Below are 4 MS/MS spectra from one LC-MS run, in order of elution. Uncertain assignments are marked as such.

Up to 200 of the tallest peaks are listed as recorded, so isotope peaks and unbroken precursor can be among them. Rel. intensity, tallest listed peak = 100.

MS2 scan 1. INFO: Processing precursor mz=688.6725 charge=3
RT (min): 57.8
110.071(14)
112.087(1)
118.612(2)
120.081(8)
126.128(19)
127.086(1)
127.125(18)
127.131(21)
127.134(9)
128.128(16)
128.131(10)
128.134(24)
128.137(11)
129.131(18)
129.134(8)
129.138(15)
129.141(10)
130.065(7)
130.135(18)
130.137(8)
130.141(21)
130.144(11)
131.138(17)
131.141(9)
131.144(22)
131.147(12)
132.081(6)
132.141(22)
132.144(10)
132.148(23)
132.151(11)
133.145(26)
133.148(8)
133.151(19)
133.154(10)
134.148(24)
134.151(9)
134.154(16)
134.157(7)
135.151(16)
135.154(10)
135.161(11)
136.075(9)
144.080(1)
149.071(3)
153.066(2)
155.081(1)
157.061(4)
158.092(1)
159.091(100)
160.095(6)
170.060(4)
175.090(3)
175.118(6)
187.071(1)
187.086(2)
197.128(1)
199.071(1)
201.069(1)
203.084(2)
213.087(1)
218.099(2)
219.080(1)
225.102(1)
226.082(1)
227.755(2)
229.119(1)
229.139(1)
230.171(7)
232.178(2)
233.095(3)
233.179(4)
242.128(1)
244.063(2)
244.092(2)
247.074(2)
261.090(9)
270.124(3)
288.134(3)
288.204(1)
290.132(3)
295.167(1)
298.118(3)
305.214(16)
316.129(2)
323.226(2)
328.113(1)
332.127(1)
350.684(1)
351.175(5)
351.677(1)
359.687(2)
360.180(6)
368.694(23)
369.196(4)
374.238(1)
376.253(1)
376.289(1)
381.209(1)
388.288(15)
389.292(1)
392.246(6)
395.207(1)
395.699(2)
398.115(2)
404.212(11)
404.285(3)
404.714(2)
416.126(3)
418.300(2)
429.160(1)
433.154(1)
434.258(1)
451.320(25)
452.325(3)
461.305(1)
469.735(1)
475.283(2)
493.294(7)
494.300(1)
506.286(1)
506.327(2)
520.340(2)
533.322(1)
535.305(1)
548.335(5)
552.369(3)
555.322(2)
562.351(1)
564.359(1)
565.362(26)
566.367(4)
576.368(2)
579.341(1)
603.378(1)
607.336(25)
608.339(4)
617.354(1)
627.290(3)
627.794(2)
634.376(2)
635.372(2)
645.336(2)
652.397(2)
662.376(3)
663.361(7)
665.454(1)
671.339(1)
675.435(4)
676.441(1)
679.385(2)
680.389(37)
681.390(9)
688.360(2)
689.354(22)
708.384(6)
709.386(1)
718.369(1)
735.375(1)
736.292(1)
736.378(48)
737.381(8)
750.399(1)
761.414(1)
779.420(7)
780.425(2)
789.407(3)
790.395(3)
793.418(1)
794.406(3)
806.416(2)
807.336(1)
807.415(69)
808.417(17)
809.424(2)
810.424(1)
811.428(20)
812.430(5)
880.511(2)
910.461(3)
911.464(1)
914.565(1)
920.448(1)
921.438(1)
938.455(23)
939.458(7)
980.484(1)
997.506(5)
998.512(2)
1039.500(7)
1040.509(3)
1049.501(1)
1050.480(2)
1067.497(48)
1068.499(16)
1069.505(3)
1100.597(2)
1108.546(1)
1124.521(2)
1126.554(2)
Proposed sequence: (tmtpro)-STNEAMEWMN(deam)NK(tmtpro) (99%)
PTMs: a TMTpro tag on the N-terminus, deamidation on N10 and a TMTpro tag on K12
Precursor error: +0.4 ppm
Order taken from the database: none
Interpreted peaks:
- y(1), 451.320
- y(2), 565.362
- y(3), 680.389
- y(4), 811.428
- y(5), 997.506
- y(6), 1126.554
- b(1), 392.246
- b(2), 493.294
- b(3), 607.336
- b(4), 736.378
- b(5), 807.415
- b(6), 938.455
- b(7), 1067.497
- y(2)-NH3, 548.335
- y(3)-H2O, 662.376
- y(3)-NH3, 663.361
- y(4)-H2O, 793.418
- y(4)-NH3, 794.406
- y(5)-NH3, 980.484
- y(6)-H2O, 1108.546
- b(2)-H2O, 475.283
- b(4)-H2O, 718.369
- b(5)-H2O, 789.407
- b(5)-NH3, 790.395
- b(6)-H2O, 920.448
- b(6)-NH3, 921.438
- b(7)-NH3, 1050.480
- a(3), 579.341
- a(4), 708.384
- a(5), 779.420
- a(6), 910.461
- a(7), 1039.500
- internal AM-CO, 175.090
- internal AM, 203.084
- internal MN(deam)-CO, 219.080
- internal NE-H2O, 226.082
- internal ME-CO, 233.095
- internal NE, 244.092
- internal MN(deam), 247.074
- internal ME, 261.090
- internal EW-CO, 288.134
- internal EW-H2O, 298.118
- internal EW, 316.129
- internal EAM, 332.127
- internal WMN(deam), 433.154
- imm(W), 159.091
- whole tag, 305.214
- reporter ion, 126.128
- reporter ion, 127.125
- reporter ion, 127.131
- reporter ion, 127.134
- reporter ion, 128.128
- reporter ion, 128.131
- reporter ion, 128.134
- reporter ion, 128.137
- reporter ion, 129.131
- reporter ion, 129.134
- reporter ion, 129.138
- reporter ion, 129.141
- reporter ion, 130.135
- reporter ion, 130.137
- reporter ion, 130.141
- reporter ion, 130.144
- reporter ion, 131.138
- reporter ion, 131.141
- reporter ion, 131.144
- reporter ion, 131.147
- reporter ion, 132.141
- reporter ion, 132.144
- reporter ion, 132.148
- reporter ion, 132.151
- reporter ion, 133.145
- reporter ion, 133.148
- reporter ion, 133.151
- reporter ion, 133.154
- reporter ion, 134.148
- reporter ion, 134.151
- reporter ion, 134.154
- reporter ion, 134.157
- reporter ion, 135.151
- reporter ion, 135.154
- reporter ion, 135.161
- imm(W) 13C, 160.095
- y(1) 13C, 452.325
- b(2) 13C, 494.300
- y(2) 13C, 566.367
- b(3) 13C, 608.339
- y(3) 13C, 681.390
- a(4) 13C, 709.386
- b(4) 13C, 737.381
- a(5) 13C, 780.425
- b(5) 13C, 808.417
- b(5) 13C2, 809.424
- b(5) 13C3, 810.424
- y(4) 13C, 812.430
- a(6) 13C, 911.464
- b(6) 13C, 939.458
- y(5) 13C, 998.512
- a(7) 13C, 1040.509
- b(7) 13C, 1068.499
- b(7) 13C2, 1069.505

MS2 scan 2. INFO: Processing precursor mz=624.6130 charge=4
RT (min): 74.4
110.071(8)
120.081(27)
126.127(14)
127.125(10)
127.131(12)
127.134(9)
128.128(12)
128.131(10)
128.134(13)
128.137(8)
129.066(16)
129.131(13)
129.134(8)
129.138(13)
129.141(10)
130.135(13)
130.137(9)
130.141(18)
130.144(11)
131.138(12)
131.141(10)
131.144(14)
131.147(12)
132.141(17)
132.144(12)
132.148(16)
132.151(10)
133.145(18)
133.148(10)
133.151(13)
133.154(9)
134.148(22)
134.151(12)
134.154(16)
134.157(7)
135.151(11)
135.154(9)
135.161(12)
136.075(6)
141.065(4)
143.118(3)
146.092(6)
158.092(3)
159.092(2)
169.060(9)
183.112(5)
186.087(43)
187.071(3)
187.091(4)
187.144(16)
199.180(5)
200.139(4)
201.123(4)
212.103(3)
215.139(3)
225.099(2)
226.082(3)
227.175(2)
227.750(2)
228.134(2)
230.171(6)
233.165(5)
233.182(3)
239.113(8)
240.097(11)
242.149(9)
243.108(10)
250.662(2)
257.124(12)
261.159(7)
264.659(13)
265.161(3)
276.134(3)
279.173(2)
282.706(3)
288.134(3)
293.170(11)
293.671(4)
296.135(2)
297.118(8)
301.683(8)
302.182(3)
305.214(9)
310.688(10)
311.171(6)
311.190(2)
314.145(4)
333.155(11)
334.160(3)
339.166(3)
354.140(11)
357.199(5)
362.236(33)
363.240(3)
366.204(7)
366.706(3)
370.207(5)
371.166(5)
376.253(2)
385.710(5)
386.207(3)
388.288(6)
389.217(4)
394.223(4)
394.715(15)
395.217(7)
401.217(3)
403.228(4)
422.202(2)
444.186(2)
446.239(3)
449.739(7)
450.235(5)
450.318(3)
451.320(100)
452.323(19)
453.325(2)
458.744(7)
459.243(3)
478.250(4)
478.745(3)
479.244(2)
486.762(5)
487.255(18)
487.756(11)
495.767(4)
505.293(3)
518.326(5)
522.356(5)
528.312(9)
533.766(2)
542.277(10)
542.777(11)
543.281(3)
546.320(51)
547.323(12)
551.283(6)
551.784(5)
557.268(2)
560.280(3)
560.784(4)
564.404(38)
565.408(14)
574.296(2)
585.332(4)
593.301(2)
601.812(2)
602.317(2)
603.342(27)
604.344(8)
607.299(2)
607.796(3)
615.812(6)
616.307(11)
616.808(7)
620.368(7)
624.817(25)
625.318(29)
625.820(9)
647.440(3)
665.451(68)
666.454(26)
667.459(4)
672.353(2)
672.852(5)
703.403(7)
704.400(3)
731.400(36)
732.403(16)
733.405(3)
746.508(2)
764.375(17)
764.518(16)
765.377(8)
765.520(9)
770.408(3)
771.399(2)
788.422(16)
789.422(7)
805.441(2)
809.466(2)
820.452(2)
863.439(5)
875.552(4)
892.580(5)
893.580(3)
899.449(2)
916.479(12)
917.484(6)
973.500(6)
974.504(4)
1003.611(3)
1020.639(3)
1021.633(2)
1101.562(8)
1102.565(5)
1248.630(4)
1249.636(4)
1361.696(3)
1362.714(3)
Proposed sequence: (tmtpro)-GPSGQGQGQFLIQQVTLK(tmtpro) via the M+1 peak (99%)
PTMs: a TMTpro tag on the N-terminus and a TMTpro tag on K18
Order taken from the database: P2-S3
Interpreted peaks:
- y(1), 451.320
- y(2), 564.404
- y(2)²⁺, 282.706
- y(3), 665.451
- y(4), 764.518
- y(5), 892.580
- y(6), 1020.639
- b(1), 362.236
- b(3), 546.320
- b(4), 603.342
- b(5), 731.400
- b(6), 788.422
- b(7), 916.479
- b(8), 973.500
- b(9), 1101.562
- b(10), 1248.630
- y(3)-H2O, 647.440
- y(4)-H2O, 746.508
- y(5)-NH3, 875.552
- y(6)-NH3, 1003.611
- b(3)-H2O, 528.312
- b(4)-H2O, 585.332
- b(6)-H2O, 770.408
- b(6)-NH3, 771.399
- b(7)-NH3, 899.449
- a(3), 518.326
- a(5), 703.403
- internal GQ-CO, 158.092
- internal VT-H2O, 183.112
- internal GQ, 186.087
- internal TL-CO, 187.144
- internal LI-CO, 199.180
- internal QV-CO, 200.139
- internal VT, 201.123
- internal TL, 215.139
- internal LI, 227.175
- internal QV, 228.134
- internal FL-CO, 233.165
- internal IQ, 242.149
- internal GQG, 243.108
- internal QQ, 257.124
- internal FL, 261.159
- internal QF, 276.134
- internal QGQ, 314.145
- internal GQF, 333.155
- internal IQQ, 370.207
- internal GQGQ, 371.166
- internal QFL, 389.217
- internal GQFL, 446.239
- imm(F), 120.081
- whole tag, 305.214
- reporter ion, 126.127
- reporter ion, 127.125
- reporter ion, 127.131
- reporter ion, 127.134
- reporter ion, 128.128
- reporter ion, 128.131
- reporter ion, 128.134
- reporter ion, 128.137
- reporter ion, 129.131
- reporter ion, 129.134
- reporter ion, 129.138
- reporter ion, 129.141
- reporter ion, 130.135
- reporter ion, 130.137
- reporter ion, 130.141
- reporter ion, 130.144
- reporter ion, 131.138
- reporter ion, 131.141
- reporter ion, 131.144
- reporter ion, 131.147
- reporter ion, 132.141
- reporter ion, 132.144
- reporter ion, 132.148
- reporter ion, 132.151
- reporter ion, 133.145
- reporter ion, 133.148
- reporter ion, 133.151
- reporter ion, 133.154
- reporter ion, 134.148
- reporter ion, 134.151
- reporter ion, 134.154
- reporter ion, 134.157
- reporter ion, 135.151
- reporter ion, 135.154
- reporter ion, 135.161
- internal GQ 13C, 187.091
- internal GQF 13C, 334.160
- b(1) 13C, 363.240
- y(1) 13C, 452.323
- y(1) 13C2, 453.325
- b(3) 13C, 547.323
- y(2) 13C, 565.408
- b(4) 13C, 604.344
- y(3) 13C, 666.454
- y(3) 13C2, 667.459
- a(5) 13C, 704.400
- b(5) 13C, 732.403
- b(5) 13C2, 733.405
- y(4) 13C, 765.520
- b(6) 13C, 789.422
- y(5) 13C, 893.580
- b(7) 13C, 917.484
- b(8) 13C, 974.504
- b(9) 13C, 1102.565
- b(10) 13C, 1249.636

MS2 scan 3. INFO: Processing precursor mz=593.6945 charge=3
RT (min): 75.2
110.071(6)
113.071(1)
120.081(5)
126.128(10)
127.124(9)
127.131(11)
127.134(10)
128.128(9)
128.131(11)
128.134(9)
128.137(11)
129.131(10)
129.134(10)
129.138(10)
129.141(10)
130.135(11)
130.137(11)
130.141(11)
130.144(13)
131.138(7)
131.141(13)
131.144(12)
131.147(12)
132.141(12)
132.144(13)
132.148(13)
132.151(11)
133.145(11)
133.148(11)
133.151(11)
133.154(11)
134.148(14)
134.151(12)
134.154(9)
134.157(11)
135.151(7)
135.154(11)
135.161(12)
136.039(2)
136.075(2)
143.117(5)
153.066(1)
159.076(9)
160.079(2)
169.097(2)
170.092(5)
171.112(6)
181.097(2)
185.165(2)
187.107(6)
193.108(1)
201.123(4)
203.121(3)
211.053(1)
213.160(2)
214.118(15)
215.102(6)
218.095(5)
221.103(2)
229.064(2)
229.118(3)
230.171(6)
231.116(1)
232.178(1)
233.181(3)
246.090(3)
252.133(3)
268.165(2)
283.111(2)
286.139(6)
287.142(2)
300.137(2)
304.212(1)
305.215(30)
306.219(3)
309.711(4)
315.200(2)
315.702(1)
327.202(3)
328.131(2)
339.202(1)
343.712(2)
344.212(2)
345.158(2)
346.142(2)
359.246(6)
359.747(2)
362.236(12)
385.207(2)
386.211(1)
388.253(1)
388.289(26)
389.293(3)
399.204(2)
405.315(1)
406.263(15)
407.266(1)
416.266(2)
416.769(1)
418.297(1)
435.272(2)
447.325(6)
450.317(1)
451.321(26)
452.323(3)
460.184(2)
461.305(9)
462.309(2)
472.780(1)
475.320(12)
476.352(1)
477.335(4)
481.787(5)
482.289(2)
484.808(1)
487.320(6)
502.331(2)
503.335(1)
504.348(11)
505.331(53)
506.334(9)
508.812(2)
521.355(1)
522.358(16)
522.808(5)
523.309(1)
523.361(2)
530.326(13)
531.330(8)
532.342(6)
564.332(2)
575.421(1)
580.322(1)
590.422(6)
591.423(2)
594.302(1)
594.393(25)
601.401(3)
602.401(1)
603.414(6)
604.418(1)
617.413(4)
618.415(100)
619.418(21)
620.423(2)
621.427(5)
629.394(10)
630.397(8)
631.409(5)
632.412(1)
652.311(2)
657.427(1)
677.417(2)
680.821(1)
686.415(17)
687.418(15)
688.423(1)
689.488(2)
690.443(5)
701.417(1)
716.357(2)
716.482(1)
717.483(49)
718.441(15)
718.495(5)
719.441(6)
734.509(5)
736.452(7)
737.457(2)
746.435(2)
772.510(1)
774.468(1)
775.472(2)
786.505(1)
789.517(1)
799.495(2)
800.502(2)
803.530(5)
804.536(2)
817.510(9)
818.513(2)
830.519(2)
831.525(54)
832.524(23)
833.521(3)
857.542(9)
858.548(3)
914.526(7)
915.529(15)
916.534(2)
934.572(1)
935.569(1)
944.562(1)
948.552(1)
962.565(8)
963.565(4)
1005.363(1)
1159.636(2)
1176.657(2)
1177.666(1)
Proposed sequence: (tmtpro)-TVIVNMVD(-h2o)VAK(tmtpro) (80%) / other (20%)
Interpreted peaks:
- y(1), 451.321
- y(2), 522.358
- y(3), 621.427
- y(4), 718.441
- y(5), 817.510
- y(6), 948.552
- b(1), 406.263
- b(2), 505.331
- b(3), 618.415
- b(4), 717.483
- b(5), 831.525
- b(6), 962.565
- y(2)-H2O, 504.348
- y(3)-H2O, 603.414
- y(4)-NH3, 701.417
- y(5)-H2O, 799.495
- b(2)-H2O, 487.320
- b(6)-H2O, 944.562
- a(2), 477.335
- a(3), 590.422
- a(4), 689.488
- a(5), 803.530
- a(6), 934.572
- internal VA-CO, 143.117
- internal VA, 171.112
- internal VI-CO, 185.165
- internal MV-CO, 203.121
- internal VI, 213.160
- internal VN, 214.118
- internal NM-CO, 218.095
- internal MV, 231.116
- internal NM, 246.090
- internal IVN, 327.202
- internal MVD(-h2o), 328.131
- internal VNM, 345.158
- whole tag, 305.215
- reporter ion, 126.128
- reporter ion, 127.124
- reporter ion, 127.131
- reporter ion, 127.134
- reporter ion, 128.128
- reporter ion, 128.131
- reporter ion, 128.134
- reporter ion, 128.137
- reporter ion, 129.131
- reporter ion, 129.134
- reporter ion, 129.138
- reporter ion, 129.141
- reporter ion, 130.135
- reporter ion, 130.137
- reporter ion, 130.141
- reporter ion, 130.144
- reporter ion, 131.138
- reporter ion, 131.141
- reporter ion, 131.144
- reporter ion, 131.147
- reporter ion, 132.141
- reporter ion, 132.144
- reporter ion, 132.148
- reporter ion, 132.151
- reporter ion, 133.145
- reporter ion, 133.148
- reporter ion, 133.151
- reporter ion, 133.154
- reporter ion, 134.148
- reporter ion, 134.151
- reporter ion, 134.154
- reporter ion, 134.157
- reporter ion, 135.151
- reporter ion, 135.154
- reporter ion, 135.161
- whole tag 13C, 306.219
- b(1) 13C, 407.266
- y(1) 13C, 452.323
- b(2) 13C, 506.334
- y(2) 13C, 523.361
- a(3) 13C, 591.423
- y(3)-H2O 13C, 604.418
- b(3) 13C, 619.418
- b(3) 13C2, 620.423
- y(4) 13C, 719.441
- a(5) 13C, 804.536
- y(5) 13C, 818.513
- b(5) 13C, 832.524
- b(5) 13C2, 833.521
- a(6) 13C, 935.569
- b(6) 13C, 963.565

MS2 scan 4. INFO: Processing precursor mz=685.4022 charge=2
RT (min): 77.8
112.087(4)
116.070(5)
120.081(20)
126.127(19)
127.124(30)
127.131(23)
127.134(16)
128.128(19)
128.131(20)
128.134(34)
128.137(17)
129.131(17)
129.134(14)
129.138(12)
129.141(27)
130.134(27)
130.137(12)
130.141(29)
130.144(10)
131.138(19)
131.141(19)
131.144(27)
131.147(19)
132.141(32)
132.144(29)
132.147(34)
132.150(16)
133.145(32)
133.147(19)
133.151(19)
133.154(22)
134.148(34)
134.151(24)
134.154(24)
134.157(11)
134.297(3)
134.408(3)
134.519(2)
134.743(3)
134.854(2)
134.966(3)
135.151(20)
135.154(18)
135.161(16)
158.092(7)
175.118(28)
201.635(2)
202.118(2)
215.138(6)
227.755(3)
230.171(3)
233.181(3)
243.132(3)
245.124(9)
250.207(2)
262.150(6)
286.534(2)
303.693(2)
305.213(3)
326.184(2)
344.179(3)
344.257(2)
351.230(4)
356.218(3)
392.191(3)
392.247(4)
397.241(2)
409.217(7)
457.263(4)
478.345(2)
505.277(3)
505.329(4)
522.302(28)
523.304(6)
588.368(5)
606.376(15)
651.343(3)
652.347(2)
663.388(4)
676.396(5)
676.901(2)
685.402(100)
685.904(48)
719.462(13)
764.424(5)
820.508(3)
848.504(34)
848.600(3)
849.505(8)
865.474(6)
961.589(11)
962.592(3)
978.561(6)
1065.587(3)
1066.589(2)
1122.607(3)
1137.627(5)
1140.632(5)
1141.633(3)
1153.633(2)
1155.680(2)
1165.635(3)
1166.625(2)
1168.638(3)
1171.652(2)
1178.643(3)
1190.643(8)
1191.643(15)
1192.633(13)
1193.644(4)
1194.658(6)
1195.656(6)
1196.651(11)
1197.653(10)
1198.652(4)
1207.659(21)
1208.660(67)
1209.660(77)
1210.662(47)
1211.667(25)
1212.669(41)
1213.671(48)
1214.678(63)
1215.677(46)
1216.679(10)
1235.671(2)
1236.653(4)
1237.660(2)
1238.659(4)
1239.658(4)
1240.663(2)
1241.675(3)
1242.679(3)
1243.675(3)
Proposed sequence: (tmtpro)-SLTLELFSR (99%)
PTMs: a TMTpro tag on the N-terminus
Precursor error: -2.9 ppm
Order taken from the database: none
Interpreted peaks:
- y(1), 175.118
- y(2), 262.150
- y(3), 409.217
- y(4), 522.302
- y(5), 651.343
- y(6), 764.424
- y(7), 865.474
- y(8), 978.561
- b(1), 392.247
- b(2), 505.329
- b(3), 606.376
- b(4), 719.462
- b(5), 848.504
- b(6), 961.589
- y(1)-NH3, 158.092
- y(2)-NH3, 245.124
- y(3)-NH3, 392.191
- y(4)-NH3, 505.277
- b(3)-H2O, 588.368
- a(5), 820.508
- precursor-H2O²⁺, 676.396
- precursor²⁺, 685.402
- internal TLE, 344.179
- internal LEL, 356.218
- internal LTLE, 457.263
- imm(R-NH3), 112.087
- imm(F), 120.081
- whole tag, 305.213
- reporter ion, 126.127
- reporter ion, 127.124
- reporter ion, 127.131
- reporter ion, 127.134
- reporter ion, 128.128
- reporter ion, 128.131
- reporter ion, 128.134
- reporter ion, 128.137
- reporter ion, 129.131
- reporter ion, 129.134
- reporter ion, 129.138
- reporter ion, 129.141
- reporter ion, 130.134
- reporter ion, 130.137
- reporter ion, 130.141
- reporter ion, 130.144
- reporter ion, 131.138
- reporter ion, 131.141
- reporter ion, 131.144
- reporter ion, 131.147
- reporter ion, 132.141
- reporter ion, 132.144
- reporter ion, 132.147
- reporter ion, 132.150
- reporter ion, 133.145
- reporter ion, 133.147
- reporter ion, 133.151
- reporter ion, 133.154
- reporter ion, 134.148
- reporter ion, 134.151
- reporter ion, 134.154
- reporter ion, 134.157
- reporter ion, 135.151
- reporter ion, 135.154
- reporter ion, 135.161
- y(4) 13C, 523.304
- y(5) 13C, 652.347
- precursor-H2O²⁺ 13C, 676.901
- precursor²⁺ 13C, 685.904
- b(5) 13C, 849.505
- b(6) 13C, 962.592

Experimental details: Sample organism: Homo sapiens. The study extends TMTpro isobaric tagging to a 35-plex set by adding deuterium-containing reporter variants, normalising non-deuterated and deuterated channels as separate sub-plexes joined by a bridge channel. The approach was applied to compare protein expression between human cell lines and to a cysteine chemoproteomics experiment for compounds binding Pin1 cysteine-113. Cell lysis in 8 M urea/EPPS, reduction (TCEP), alkylation (iodoacetamide), chloroform-methanol precipitation, Lys-C/trypsin digestion, TMTpro/TMTproD labelling with bridge channel, pooling, Sep-Pak desalting; Orbitrap Exploris 480 / Eclipse LC-MS/MS. Recorded for this sample: material: cells. Digestion: trypsin. The method of fragmentation was HCD.